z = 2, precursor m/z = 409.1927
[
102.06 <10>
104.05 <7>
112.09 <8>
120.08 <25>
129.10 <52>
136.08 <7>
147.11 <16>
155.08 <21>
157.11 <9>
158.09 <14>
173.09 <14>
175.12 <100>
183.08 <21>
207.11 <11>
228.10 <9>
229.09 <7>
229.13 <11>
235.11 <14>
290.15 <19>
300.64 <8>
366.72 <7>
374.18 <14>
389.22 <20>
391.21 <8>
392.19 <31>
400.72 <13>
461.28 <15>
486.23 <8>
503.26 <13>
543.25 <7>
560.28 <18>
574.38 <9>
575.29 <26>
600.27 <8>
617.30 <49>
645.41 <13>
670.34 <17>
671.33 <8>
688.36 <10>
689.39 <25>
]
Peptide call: EAGGNVDR
Confidence: 0.99
Alternatives: none
Modifications: none | Formula: C31H52N12O14 | Monoisotopic mass: 816.3726 Da | Error: -2.1 ppm | Explained intensity: 47% | Bonds covered: 6 of 7 | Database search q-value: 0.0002 | Measured neutral mass: 816.371 Da | Residues the ladder does not order: E1-A2
Peak assignments:
175.12  y1
290.15  y2
389.22  y3
503.26  y4
560.28  y5
617.30  y6
157.11  y1-H2O
158.09  y1-NH3
486.23  y4-NH3
543.25  y5-NH3
600.27  y6-NH3
300.64  y6-NH3++
183.08  b2-H2O
102.06  a1
173.09  a2
229.09  internal GGN
112.09  imm. R-NH3

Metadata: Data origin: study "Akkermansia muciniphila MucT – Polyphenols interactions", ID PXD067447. The sample is from Akkermansia muciniphila ATCC BAA-835. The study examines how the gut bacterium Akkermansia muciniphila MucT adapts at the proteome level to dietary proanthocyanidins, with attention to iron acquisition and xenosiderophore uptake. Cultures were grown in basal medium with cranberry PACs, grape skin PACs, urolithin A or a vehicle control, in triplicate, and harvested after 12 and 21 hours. Sample conditions: strain: MucT (ATCC BAA-835); material: cells; medium: basal medium; treatment: vehicle control; time: 12 h. Digestion: trypsin. Peptides were fragmented with HCD and the spectra were recorded on Orbitrap Exploris 480.